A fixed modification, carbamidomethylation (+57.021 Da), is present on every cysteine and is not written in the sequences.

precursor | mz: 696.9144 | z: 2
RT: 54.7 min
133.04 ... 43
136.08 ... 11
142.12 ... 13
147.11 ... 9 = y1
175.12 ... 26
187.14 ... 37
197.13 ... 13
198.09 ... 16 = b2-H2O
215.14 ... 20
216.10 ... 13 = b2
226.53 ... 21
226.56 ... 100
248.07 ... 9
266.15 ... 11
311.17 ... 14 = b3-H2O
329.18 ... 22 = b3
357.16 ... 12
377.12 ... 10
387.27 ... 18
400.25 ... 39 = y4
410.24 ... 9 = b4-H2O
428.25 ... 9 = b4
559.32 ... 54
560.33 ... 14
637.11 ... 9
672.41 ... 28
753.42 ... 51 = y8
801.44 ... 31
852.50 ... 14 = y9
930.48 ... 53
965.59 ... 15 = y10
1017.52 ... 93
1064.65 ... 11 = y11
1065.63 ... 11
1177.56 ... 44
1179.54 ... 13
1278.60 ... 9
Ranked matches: {"QSIVIVPANAPGVK": "confident"}
PTMs: none
Intensity explained: 24%
Bonds covered: 7 of 13
Neutral mass: 1391.814 Da
Cleavage: one end was not made by the enzyme
Residues whose order the peaks leave open: Q1-S2, P7-A10, P11-V13

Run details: The sample derives from Fomitopsis pinicola. Proteins were cut into peptides with trypsin. Instrument for these spectra: Orbitrap Exploris 480.